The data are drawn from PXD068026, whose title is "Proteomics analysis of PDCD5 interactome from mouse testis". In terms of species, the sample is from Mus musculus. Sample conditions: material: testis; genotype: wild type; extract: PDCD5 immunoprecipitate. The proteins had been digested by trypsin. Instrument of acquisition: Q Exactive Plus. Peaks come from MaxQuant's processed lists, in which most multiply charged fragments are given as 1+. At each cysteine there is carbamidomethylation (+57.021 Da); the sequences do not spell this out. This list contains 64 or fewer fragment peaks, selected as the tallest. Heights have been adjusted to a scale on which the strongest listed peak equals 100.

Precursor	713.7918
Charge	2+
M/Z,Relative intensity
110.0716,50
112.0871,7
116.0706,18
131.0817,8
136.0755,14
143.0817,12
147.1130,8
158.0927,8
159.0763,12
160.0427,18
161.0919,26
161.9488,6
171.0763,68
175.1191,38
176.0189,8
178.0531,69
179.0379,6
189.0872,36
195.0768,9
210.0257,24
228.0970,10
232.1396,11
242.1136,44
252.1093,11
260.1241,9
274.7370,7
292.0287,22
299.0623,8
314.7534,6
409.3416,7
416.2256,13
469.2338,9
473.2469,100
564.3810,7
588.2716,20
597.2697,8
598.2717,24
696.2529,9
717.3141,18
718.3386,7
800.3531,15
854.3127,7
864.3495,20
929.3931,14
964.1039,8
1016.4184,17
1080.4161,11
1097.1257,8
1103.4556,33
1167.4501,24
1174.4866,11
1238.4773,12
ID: TSASSEM[Oxidation]EDGPSGR (confidence 99%)
PTMs: oxidation on M7; Calculated mass: 1425.5678 Da; Matched intensity: 59%; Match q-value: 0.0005; From protein: RNA helicase (Ddx4, Q3V086); Taxon: Mus musculus
Annotation: 112.09 -> immonium R-NH3; 131.08 -> internal SA-CO; 158.09 -> y1-NH3+; 159.08 -> internal SA; 161.09 -> a2+; 171.08 -> b2-H2O+; 175.12 -> y1+; 189.09 -> b2+; 232.14 -> y2+; 242.11 -> b3-H2O+; 260.12 -> b3+; 416.23 -> y4+; 473.25 -> y5+; 588.27 -> y6+; 717.31 -> y7+; 800.35 -> y8-CH4SO+; 864.35 -> y8+; 929.39 -> y9-CH4SO+; 1016.42 -> y10-CH4SO+; 1080.42 -> y10+; 1103.46 -> y11-CH4SO+; 1167.45 -> y11+; 1174.49 -> y12-CH4SO+; 1238.48 -> y12+